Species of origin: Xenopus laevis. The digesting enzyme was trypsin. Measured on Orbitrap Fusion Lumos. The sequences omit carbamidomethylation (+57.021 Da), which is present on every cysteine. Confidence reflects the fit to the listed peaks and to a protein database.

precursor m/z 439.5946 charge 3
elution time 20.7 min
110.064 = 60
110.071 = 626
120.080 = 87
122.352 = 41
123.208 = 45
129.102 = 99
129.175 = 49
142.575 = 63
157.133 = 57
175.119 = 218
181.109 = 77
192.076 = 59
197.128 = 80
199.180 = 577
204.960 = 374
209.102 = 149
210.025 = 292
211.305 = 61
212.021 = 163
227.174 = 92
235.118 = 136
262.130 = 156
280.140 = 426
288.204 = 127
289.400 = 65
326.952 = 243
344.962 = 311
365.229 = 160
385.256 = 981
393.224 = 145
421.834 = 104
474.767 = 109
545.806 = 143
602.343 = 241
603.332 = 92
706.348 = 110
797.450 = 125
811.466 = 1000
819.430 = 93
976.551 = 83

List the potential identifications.
ILAAHPTLDPLR
Estimated confidence: 99%
Alternative assignments: none

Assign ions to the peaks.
{"175.119": "y1", "288.204": "y2", "385.256": "y3", "811.466": "y7", "474.767": "y8^2+", "545.806": "y10^2+", "602.343": "y11^2+", "227.174": "b2", "199.180": "a2", "181.109": "int(AH-CO)", "209.102": "int(AH)", "235.118": "int(HP)", "280.140": "int(AAH)", "393.224": "int(LAAH)", "110.071": "immonium H"}

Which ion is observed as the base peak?
m/z 811.466: y7, the last 7 residues (PTLDPLR), charge 1+.